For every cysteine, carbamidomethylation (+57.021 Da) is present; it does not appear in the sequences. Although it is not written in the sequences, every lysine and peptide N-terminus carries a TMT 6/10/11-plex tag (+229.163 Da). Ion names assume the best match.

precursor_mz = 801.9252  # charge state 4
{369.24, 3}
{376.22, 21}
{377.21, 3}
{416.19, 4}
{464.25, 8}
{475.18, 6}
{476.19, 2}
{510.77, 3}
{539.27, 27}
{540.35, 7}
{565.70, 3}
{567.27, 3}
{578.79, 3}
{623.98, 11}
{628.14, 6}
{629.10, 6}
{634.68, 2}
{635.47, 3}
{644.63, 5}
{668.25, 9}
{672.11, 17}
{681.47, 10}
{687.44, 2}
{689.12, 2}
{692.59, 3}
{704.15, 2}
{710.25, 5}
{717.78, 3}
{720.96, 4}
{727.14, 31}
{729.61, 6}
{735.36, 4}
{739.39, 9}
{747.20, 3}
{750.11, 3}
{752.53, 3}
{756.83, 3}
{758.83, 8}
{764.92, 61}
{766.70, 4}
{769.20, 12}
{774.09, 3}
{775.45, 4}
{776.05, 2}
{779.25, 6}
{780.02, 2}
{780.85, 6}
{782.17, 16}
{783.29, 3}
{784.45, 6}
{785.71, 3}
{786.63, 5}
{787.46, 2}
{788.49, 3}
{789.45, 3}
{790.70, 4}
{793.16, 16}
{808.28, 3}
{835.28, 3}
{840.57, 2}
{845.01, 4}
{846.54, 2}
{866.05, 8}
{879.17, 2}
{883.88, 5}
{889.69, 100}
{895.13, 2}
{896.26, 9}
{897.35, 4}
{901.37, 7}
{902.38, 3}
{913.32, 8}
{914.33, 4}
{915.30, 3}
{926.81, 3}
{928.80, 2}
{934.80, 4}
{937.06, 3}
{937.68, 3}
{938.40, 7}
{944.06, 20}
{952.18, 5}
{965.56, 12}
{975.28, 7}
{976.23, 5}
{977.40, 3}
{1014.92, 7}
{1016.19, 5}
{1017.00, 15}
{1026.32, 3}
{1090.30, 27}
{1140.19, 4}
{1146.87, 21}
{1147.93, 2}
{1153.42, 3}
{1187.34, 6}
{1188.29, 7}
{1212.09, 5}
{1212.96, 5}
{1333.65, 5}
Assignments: 376.22 y1, 539.27 y2, 668.25 y3, 782.17 y4, 913.32 y5, 623.98 b8++, 681.47 b9++, 1017.00 b16++, 1090.30 b17++, 1146.87 b18++, 896.26 y5-NH3, 540.35 y2 isotope, 783.29 y4 isotope, 897.35 y5-NH3 isotope, 914.33 y5 isotope
Proposed peptide: FNRYPLIIDPSGQATEFIMNEYK, 0.99
Molecular formula: C142[13C]8H228N32[15N]2O41S
Bond coverage: 9 of 22
From protein: Cytoplasmic dynein 1 heavy chain 1 (Dync1h1, Q9JHU4)
Protein positions: 3581-3603
Measured neutral mass: 3203.672 Da
Residues whose order the peaks leave open: F1-I8, P10-E16

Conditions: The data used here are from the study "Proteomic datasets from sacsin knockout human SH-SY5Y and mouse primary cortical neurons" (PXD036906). The sample is from Mus musculus. Lysates acetone precipitated, reduced, alkylated, trypsin digested, TMT labelled and mixed, high pH reversed-phase fractionated into 24 concatenated fractions; nanoLC C18 on Orbitrap Fusion Lumos in SPS-MS3 mode. Proteolysis: trypsin. The technique used to fragment the peptides was CID. Fragment masses are of low resolution, good to about 0.5 m/z.